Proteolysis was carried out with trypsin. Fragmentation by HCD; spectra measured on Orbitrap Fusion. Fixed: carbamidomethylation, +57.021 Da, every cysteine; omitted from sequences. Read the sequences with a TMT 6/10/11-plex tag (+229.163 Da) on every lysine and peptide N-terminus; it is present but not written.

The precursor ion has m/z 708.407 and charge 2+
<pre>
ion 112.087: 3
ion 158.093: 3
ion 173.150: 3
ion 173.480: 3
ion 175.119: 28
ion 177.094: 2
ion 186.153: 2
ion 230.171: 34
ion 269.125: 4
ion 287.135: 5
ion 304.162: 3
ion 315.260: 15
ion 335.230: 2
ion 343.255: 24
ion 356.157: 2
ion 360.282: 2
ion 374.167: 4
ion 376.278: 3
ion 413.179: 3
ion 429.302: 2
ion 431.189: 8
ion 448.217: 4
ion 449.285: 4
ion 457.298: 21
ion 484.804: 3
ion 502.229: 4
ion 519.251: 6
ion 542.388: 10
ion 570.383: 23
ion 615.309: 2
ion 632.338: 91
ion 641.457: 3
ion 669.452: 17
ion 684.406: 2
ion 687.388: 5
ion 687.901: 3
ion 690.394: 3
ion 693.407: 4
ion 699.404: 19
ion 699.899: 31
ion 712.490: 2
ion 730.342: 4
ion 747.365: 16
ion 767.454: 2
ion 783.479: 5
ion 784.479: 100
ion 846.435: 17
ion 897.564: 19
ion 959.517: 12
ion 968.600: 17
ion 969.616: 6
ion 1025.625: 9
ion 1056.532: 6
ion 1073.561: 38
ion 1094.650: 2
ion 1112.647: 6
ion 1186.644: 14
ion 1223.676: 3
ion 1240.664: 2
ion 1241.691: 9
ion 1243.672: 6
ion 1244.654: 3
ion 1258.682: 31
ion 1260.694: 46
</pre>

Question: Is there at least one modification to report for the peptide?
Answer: No modifications to list.

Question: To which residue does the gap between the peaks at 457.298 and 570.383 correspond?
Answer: Spacing 113.085 -> leucine or isoleucine (L/I), residue mass 113.084.

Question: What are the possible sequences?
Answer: LNLVDLAGSER
Estimated probability: 99%

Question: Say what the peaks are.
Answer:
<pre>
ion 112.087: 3 immonium R-NH3
ion 158.093: 3 y1-NH3
ion 173.150: 3 unknown
ion 173.480: 3 unknown
ion 175.119: 28 y1
ion 177.094: 2 unknown
ion 186.153: 2 unknown
ion 230.171: 34 whole tag
ion 269.125: 4 unknown
ion 287.135: 5 y2-NH3
ion 304.162: 3 y2
ion 315.260: 15 a1
ion 335.230: 2 unknown
ion 343.255: 24 b1
ion 356.157: 2 unknown
ion 360.282: 2 unknown
ion 374.167: 4 y3-NH3
ion 376.278: 3 unknown
ion 413.179: 3 unknown
ion 429.302: 2 a2
ion 431.189: 8 y4-NH3
ion 448.217: 4 y4
ion 449.285: 4 unknown
ion 457.298: 21 b2
ion 484.804: 3 unknown
ion 502.229: 4 y5-NH3
ion 519.251: 6 y5
ion 542.388: 10 a3
ion 570.383: 23 b3
ion 615.309: 2 y6-NH3
ion 632.338: 91 y6
ion 641.457: 3 a4
ion 669.452: 17 b4
ion 684.406: 2 unknown
ion 687.388: 5 unknown
ion 687.901: 3 unknown
ion 690.394: 3 unknown
ion 693.407: 4 unknown
ion 699.404: 19 prec-H2O++
ion 699.899: 31 prec-NH3++
ion 712.490: 2 unknown
ion 730.342: 4 y7-NH3
ion 747.365: 16 y7
ion 767.454: 2 b5-NH3
ion 783.479: 5 unknown
ion 784.479: 100 b5
ion 846.435: 17 y8
ion 897.564: 19 b6
ion 959.517: 12 y9
ion 968.600: 17 b7
ion 969.616: 6 unknown
ion 1025.625: 9 b8
ion 1056.532: 6 y10-NH3
ion 1073.561: 38 y10
ion 1094.650: 2 b9-H2O
ion 1112.647: 6 b9
ion 1186.644: 14 unknown
ion 1223.676: 3 b10-H2O
ion 1240.664: 2 unknown
ion 1241.691: 9 b10
ion 1243.672: 6 unknown
ion 1244.654: 3 unknown
ion 1258.682: 31 unknown
ion 1260.694: 46 unknown
</pre>

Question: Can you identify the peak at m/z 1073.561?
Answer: The ion y10 accounts for m/z 1073.561: the last 10 residues (NLVDLAGSER), charge 1+.

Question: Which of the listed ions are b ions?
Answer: b1, b2, b3, b4, b5, b6, b7, b8, b9 and b10.